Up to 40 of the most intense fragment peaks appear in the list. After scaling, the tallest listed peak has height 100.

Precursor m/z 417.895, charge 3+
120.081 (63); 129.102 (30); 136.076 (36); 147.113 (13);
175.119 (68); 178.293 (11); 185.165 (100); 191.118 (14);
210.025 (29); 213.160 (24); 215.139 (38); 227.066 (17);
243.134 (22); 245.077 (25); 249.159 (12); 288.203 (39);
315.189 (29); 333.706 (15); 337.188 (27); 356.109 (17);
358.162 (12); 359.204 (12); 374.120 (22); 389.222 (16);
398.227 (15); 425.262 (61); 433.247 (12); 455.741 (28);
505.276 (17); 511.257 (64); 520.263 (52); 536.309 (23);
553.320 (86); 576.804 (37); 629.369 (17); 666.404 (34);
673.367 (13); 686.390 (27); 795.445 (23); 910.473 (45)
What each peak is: 175.119: y(1) | 288.203: y(2) | 425.262: y(3) | 553.320: y(4) | 666.404: y(5) | 333.706: y(5)++ | 795.445: y(6) | 398.227: y(6)++ | 910.473: y(7) | 455.741: y(7)++ | 520.263: y(8)++ | 576.804: y(9)++ | 213.160: b(2) | 389.222: y(6)-H2O++ | 511.257: y(8)-H2O++ | 185.165: a(2) | 215.139: int LE-CO | 227.066: int ED-H2O | 243.134: int LE | 245.077: int ED | 356.109: int EDE-H2O | 358.162: int LED | 374.120: int EDE
What it could be:
* VLEDEIQHLR: secure
Molecular formula: C54H90N16O18 | Share of listed intensity explained: 69% | Protein's organism: Mus musculus | Stretches of unproven order: none

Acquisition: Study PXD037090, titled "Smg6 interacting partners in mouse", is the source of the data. Species: Mus musculus. The sample: material: chromatoid body from testis; genotype: Smg6 germ-cell conditional knockout (Ngn3-Cre); extract: DDX4 immunoprecipitation (chromatoid body isolation). The protease used was trypsin. Fragmentation: HCD; instrument: LTQ Orbitrap Elite.